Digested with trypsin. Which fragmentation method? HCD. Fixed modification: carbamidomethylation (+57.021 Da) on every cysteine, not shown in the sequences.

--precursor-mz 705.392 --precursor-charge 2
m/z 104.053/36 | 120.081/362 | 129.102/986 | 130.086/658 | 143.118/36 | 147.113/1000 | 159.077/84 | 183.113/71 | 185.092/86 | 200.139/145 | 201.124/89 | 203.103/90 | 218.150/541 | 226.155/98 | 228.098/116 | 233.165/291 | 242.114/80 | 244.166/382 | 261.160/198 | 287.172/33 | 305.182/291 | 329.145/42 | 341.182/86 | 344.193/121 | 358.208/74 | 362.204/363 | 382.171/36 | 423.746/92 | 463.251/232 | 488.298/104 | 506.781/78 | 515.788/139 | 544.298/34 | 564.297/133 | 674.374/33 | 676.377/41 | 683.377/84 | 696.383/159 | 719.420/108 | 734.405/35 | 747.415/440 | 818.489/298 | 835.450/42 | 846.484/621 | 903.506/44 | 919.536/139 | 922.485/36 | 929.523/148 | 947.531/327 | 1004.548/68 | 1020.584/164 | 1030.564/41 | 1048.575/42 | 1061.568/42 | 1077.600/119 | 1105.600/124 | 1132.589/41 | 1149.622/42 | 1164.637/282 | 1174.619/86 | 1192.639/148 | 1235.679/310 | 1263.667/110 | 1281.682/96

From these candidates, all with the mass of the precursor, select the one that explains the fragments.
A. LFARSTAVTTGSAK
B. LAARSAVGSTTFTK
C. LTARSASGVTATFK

A, i.e. LFARSTAVTTGSAK. Looking at matched b and y ions, we get 21 for A, 2 for B and 4 for C.

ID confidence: 0.99
Identified fragments:
147.113 → y1
218.150 → y2
305.182 → y3
362.204 → y4
463.251 → y5
564.297 → y6
734.405 → y8
835.450 → y9
922.485 → y10
1149.622 → y12
261.160 → b2
488.298 → b4
676.377 → b6
747.415 → b7
846.484 → b8
423.746 → b8^2+
947.531 → b9
1048.575 → b10
1105.600 → b11
1192.639 → b12
1263.667 → b13
129.102 → y1-H2O
130.086 → y1-NH3
200.139 → y2-H2O
201.124 → y2-NH3
287.172 → y3-H2O
344.193 → y4-H2O
1061.568 → y11-NH3
1132.589 → y12-NH3
929.523 → b9-H2O
1030.564 → b10-H2O
515.788 → b10-H2O^2+
544.298 → b11-H2O^2+
1174.619 → b12-H2O
233.165 → a2
719.420 → a7
818.489 → a8
919.536 → a9
1020.584 → a10
1077.600 → a11
1164.637 → a12
1235.679 → a13
696.383 → precursor-H2O^2+
159.077 → int(TG)
185.092 → int(TT-H2O)
203.103 → int(TT)
120.081 → Imm-F